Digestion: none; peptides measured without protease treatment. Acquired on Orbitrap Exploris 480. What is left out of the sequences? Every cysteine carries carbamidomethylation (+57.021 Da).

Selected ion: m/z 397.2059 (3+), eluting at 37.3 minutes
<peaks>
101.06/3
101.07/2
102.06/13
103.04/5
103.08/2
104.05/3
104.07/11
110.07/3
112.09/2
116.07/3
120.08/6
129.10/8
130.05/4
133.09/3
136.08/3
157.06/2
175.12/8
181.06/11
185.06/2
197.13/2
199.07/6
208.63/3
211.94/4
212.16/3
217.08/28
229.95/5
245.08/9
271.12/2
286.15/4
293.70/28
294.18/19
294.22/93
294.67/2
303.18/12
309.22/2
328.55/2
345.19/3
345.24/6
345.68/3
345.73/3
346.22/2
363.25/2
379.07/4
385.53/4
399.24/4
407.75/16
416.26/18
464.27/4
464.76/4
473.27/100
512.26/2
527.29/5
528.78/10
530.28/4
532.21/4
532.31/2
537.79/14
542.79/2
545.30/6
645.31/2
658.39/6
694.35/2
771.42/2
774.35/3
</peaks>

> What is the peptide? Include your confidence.
  DEMRLELQR (prob. 99%)

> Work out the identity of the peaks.
imm. Q at 101.07 | imm. E at 102.06 | imm. M at 104.05 | imm. R-NH3 at 112.09 | y1 at 175.12 | y3^2+ at 208.63 | a2 at 217.08 | b2 at 245.08 | y2-NH3 at 286.15 | y2 at 303.18 | y3-NH3 at 399.24 | y6^2+ at 407.75 | y3 at 416.26 | y7-H2O^2+ at 464.27 | y7-NH3^2+ at 464.76 | y7^2+ at 473.27 | y4-H2O at 527.29 | y8-H2O^2+ at 528.78 | internal-EMRL at 530.28 | b4 at 532.21 | y8^2+ at 537.79 | y4 at 545.30 | b5 at 645.31 | y5 at 658.39 | b6 at 774.35

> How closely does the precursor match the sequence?
The theoretical m/z is 397.2046, which gives an error of +3.2 ppm.